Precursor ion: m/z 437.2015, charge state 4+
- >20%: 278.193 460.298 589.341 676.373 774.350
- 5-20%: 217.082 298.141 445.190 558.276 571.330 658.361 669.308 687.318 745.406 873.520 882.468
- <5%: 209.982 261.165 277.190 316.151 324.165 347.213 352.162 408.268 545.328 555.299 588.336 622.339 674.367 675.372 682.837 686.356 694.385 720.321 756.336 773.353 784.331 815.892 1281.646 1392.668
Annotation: 408.268 [y3 +QVR(+6.02)], 545.328 [y4 +H], 674.367 [y5 +E], 745.406 [y6 +A], 882.468 [y7 +H], 555.299 [y9++ +NI], 1281.646 [y11 +GD]
Likeliest peptide: WPT(+79.97)GDNIHAEHQVR(+6.02)
Posterior probability: 0.90
Calculated monoisotopic mass: 1744.7778 Da
Precursor error: -0.5 ppm
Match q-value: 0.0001
Precursor neutral mass: 1744.777 Da

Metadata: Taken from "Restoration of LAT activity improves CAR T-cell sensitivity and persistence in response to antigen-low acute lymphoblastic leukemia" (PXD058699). Species: Homo sapiens. Cleaved with trypsin. The mass spectrometer used for acquisition was Q Exactive HF-X. Fragment m/z values are singly charged equivalents where a charge could be assigned, and as recorded otherwise.